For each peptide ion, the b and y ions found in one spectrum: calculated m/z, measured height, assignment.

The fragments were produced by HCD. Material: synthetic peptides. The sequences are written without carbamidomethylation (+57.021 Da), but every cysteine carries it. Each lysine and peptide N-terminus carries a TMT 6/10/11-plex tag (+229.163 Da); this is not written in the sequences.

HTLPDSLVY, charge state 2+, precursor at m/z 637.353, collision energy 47
182.081	9	y1
281.150	2	y2
367.229	55	b1
397.224	1	b5++
468.277	100	b2
581.361	83	b3
678.414	2	b4
793.441	29	b5
880.473	7	b6

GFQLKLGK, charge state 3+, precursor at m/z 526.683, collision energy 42
287.192	38	b1
376.276	32	y1
433.297	100	y2
434.260	38	b2
452.323	22	y4++
508.865	25	y5++
516.834	51	b5++
546.381	86	y3
562.319	72	b3
572.895	17	y6++
573.376	26	b6++
601.887	9	b7++
646.429	14	y7++
903.639	8	y4
1016.723	3	y5

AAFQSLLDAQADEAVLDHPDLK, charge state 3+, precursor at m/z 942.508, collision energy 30
301.207	8	b1
351.223	6	y4++
372.244	10	b2
376.276	15	y1
419.753	24	y5++
477.266	7	y6++
489.360	28	y2
519.313	8	b3
533.808	13	y7++
583.343	7	y8++
604.387	8	y3
618.861	7	y9++
647.371	12	b4
683.382	10	y10++
701.440	100	y4
734.403	15	b5
740.896	4	y11++
776.414	5	y12++
838.498	25	y5
847.488	25	b6
875.962	10	y14++
933.476	8	y15++
953.525	24	y6
960.572	25	b7
990.018	3	y16++
1063.042	16	b18++
1066.609	27	y7
1075.599	30	b8
1090.076	3	y18++
1146.636	22	b9
1154.105	2	y19++
1165.678	10	y8
1169.082	9	b20++
1225.624	2	b21++
1227.639	2	y20++
1236.715	6	y9
1263.158	2	y21++
1274.694	13	b10
1345.731	9	b11
1365.758	3	y10
1460.758	9	b12
1480.785	7	y11
1551.822	6	y12
1589.801	6	b13
1660.838	7	b14
1679.880	1	y13
1759.906	5	b15
1872.990	2	b16
1988.017	8	b17

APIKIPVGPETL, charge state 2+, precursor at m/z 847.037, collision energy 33
233.150	4	y2
301.207	73	b1
398.260	2	b2
459.245	15	y4
511.344	6	b3
516.266	19	y5
539.873	8	b6++
589.407	100	b7++
615.335	2	y6
617.918	42	b8++
666.444	2	b9++
696.937	11	y11++
712.388	58	y7
730.966	49	b10++
781.490	41	b11++
825.472	6	y8
868.602	28	b4
981.686	49	b5
1078.739	1	b6
1177.807	15	b7
1182.729	4	y9
1234.829	8	b8
1392.866	20	y11